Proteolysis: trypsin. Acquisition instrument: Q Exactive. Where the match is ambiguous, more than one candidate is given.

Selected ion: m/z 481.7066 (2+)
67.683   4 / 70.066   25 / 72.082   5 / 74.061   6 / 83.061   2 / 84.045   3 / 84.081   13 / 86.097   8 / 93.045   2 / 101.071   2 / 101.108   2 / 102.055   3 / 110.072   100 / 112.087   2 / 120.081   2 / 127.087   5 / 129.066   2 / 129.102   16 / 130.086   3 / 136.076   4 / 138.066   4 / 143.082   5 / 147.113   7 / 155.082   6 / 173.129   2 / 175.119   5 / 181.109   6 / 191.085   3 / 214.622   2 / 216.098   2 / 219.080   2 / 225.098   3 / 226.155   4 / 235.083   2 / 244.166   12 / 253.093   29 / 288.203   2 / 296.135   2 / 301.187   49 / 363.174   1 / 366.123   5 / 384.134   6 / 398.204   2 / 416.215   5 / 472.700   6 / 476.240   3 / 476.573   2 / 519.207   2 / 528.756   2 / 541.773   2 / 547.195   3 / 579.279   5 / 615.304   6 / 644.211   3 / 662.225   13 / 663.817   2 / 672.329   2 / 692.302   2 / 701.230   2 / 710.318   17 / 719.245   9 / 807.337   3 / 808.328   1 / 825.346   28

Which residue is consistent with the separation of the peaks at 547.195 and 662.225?
The residue matching the gap of 115.030 is aspartate (D), residue mass 115.027.

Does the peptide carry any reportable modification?
No, there is none to report.

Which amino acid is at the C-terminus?
Lysine, i.e. K.

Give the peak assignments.
y1 +K 147.113, y2 +P 244.166, y3 +G 301.187, y4 +D 416.215, y5 +Y 579.279, y6 +M 710.318, y7 +D 825.346, b2 +HD 253.093, b3 +M 384.134, b4 +Y 547.195, b5 +D 662.225, b6 +G 719.245, y1-H2O 129.102, y1-NH3 130.086, y2-H2O 226.155, y4-H2O 398.204, y6-H2O 692.302, y7-H2O 807.337, b2-H2O 235.083, b3-H2O 366.123, b5-H2O 644.211, b6-H2O 701.230, a2 225.098, precursor-H2O(2+) 472.700, int GP-CO 127.087, int GP 155.082, immonium P 70.066, immonium K-NH3 84.081, immonium K 101.108, immonium H 110.072, immonium Y 136.076

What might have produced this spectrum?
HDMYDGPK
Estimated probability: 99%